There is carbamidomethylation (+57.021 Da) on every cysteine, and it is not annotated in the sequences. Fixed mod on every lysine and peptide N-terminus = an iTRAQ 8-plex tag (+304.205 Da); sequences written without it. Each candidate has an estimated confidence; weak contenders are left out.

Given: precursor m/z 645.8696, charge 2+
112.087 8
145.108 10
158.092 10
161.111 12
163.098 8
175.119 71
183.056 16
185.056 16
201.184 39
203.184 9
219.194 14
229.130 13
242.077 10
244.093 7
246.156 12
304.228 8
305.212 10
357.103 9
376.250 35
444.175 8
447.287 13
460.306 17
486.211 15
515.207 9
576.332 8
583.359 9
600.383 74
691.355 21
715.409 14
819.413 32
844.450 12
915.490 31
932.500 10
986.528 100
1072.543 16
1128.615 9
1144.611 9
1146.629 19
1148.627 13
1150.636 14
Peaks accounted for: imm R-NH3 at 112.087 | y1-NH3 at 158.092 | y1 at 175.119 | y2-NH3 at 229.130 | internal-DQ at 244.093 | y2 at 246.156 | whole tag at 305.212 | b1 at 376.250 | internal-AQ[Deamidated]DQ at 444.175 | b2 at 447.287 | b3 at 576.332 | y5-NH3 at 583.359 | y5 at 600.383 | b4 at 691.355 | y6 at 715.409 | b5 at 819.413 | y7 at 844.450 | y8 at 915.490 | b6 at 932.500
Sequence: AAQ[Deamidated]DQLLAR
Assignment confidence: 0.99
Lower-ranked matches: none in contention
Modified residues: deamidation on Q3
Theoretical neutral mass: 1289.7246 Da
Share of listed intensity explained: 52%
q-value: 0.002
Measured neutral mass: 1289.725 Da
Order not fixed by the main ion series: none

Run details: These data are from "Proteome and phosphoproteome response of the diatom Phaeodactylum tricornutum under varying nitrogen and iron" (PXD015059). Biological source: Phaeodactylum tricornutum. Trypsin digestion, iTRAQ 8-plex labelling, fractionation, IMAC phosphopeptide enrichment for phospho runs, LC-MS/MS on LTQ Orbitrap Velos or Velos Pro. The sample: material: cells. Cleavage enzyme: trypsin. For these measurements the instrument was LTQ Orbitrap Velos.